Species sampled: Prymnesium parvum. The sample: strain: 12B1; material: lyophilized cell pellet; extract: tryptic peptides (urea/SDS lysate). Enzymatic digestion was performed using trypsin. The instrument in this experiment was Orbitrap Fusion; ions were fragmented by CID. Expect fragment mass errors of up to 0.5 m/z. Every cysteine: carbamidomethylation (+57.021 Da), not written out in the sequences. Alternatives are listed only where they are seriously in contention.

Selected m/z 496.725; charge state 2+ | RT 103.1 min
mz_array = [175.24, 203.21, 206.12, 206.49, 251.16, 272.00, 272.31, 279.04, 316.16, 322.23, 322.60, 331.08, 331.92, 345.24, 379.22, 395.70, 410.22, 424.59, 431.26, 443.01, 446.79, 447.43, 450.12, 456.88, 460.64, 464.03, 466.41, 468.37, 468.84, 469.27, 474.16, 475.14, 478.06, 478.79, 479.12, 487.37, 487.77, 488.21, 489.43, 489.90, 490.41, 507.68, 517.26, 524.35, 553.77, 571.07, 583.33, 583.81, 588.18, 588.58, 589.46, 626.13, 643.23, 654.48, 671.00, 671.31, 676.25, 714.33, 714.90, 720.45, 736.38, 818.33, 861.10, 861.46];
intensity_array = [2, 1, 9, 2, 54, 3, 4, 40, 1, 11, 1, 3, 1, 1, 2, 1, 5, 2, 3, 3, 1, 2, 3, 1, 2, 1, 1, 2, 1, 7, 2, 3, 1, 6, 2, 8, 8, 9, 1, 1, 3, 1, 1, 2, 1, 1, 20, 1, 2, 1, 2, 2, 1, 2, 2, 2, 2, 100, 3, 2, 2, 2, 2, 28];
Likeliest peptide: MFMNFFR
Assignment confidence: 99%
Modifications: none
Calculated mass: 991.4408 Da
Matched intensity: 70%
Cleavages seen: 6 of 6
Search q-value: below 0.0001
Measured neutral mass: 991.435 Da
What each peak is: {"y(1)": 175.24, "y(2)": 322.23, "y(3)": 469.27, "y(4)": 583.33, "y(5)": 714.33, "y(6)": 861.46, "y(6)^2": 431.26, "b(2)": 279.04, "b(3)": 410.22, "b(6)": 818.33, "a(2)": 251.16, "p-H2O^2": 487.77}